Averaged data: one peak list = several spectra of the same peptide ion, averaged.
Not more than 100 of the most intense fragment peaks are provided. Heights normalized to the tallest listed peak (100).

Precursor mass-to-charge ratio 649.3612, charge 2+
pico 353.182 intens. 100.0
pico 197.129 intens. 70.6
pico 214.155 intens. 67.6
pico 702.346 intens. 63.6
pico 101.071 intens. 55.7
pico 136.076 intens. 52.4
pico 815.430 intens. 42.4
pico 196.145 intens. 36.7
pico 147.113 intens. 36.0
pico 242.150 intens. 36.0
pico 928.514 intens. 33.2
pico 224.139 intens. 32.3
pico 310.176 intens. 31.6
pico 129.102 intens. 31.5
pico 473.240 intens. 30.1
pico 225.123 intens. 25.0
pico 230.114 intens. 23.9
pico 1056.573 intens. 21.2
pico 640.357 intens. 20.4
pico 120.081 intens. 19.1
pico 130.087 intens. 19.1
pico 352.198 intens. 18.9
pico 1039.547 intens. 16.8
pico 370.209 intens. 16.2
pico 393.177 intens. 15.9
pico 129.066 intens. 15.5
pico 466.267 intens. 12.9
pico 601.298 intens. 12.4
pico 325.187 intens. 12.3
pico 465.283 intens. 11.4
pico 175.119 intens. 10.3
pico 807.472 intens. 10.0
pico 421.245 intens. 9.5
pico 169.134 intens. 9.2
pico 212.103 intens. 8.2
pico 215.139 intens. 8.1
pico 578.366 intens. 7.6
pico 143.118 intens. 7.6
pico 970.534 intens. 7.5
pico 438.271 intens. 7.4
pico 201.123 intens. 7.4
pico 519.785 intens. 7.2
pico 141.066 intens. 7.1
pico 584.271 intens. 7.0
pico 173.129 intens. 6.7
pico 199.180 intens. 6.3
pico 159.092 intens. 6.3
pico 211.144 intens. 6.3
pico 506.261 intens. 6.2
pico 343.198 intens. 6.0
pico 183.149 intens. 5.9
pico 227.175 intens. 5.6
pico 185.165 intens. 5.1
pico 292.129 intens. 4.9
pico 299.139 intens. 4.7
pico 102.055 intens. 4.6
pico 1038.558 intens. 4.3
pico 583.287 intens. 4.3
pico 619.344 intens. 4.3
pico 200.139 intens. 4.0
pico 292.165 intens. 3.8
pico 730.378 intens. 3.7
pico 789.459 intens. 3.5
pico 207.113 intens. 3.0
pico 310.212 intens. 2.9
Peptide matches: {"QLQLITQYYK": 0.99}
Formula: C61H96N14O17
Explained intensity: 84%
Bonds covered: 8 of 9
Order not shown by the fragments: Q1-L2
Fragment ions: 101.07 (a1), 129.10 (y1-H2O), 130.09 (y1-NH3), 136.08 (immonium Y), 147.11 (y1), 197.13 (int(IT-H2O)), 199.18 (int(LI-CO)), 212.10 (int(TQ-H2O)), 214.16 (a2), 215.14 (int(IT)), 224.14 (b2-H2O), 225.12 (b2-NH3), 227.18 (int(LI)), 230.11 (int(TQ)), 242.15 (b2), 292.13 (int(QY)), 292.17 (y2-H2O), 310.18 (y2), 325.19 (int(ITQ-H2O)), 343.20 (int(ITQ)), 352.20 (b3-H2O), 353.18 (b3-NH3), 370.21 (b3), 393.18 (int(TQY)), 465.28 (b4-H2O), 466.27 (b4-NH3), 473.24 (y3), 506.26 (int(ITQY)), 519.79 (y8-H2O++), 578.37 (b5-H2O), 583.29 (y4-H2O), 584.27 (y4-NH3), 601.30 (y4), 640.36 (prec-H2O++), 702.35 (y5), 807.47 (b7-H2O), 815.43 (y6), 928.51 (y7), 970.53 (b8-H2O), 1038.56 (y8-H2O), 1039.55 (y8-NH3), 1056.57 (y8)

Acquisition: Sampled organism(s): Escherichia coli. Fragment ions were generated by HCD.